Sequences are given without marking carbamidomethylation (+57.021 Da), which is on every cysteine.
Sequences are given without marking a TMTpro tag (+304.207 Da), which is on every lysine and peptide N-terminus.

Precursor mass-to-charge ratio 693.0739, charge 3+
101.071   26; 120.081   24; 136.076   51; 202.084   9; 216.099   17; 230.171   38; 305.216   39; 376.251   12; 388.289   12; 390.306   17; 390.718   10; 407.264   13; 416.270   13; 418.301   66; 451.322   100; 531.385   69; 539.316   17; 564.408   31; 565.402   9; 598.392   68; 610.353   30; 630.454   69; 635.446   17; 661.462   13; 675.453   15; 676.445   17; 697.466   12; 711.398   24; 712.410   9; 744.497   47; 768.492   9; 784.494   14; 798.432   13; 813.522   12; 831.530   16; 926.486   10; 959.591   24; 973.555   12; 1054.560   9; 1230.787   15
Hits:
- AYATSQQIFQAIK: 99%
Theoretical neutral mass: 2076.1865 Da; Bond coverage: 10 of 12; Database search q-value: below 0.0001; Protein match: MICOS complex subunit Mic27 (Apool, Q78IK4); Stretches of unproven order: I8-Q10
Labelled peaks: 451.322 [y1]; 136.076 [imm. Y]; 305.216 [intact tag]; 564.408 [y2]; 610.353 [b3]; 101.071 [imm. Q]; 711.398 [b4]; 120.081 [imm. F]; 539.316 [b2]; 635.446 [y3]; 798.432 [b5]; 376.251 [b1]; 926.486 [b6]; 1054.560 [b7]

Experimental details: Organism of origin: Mus musculus. Sample conditions: material: medial prefrontal cortex. Protease for the digest: trypsin. The instrument used was Orbitrap Fusion Lumos.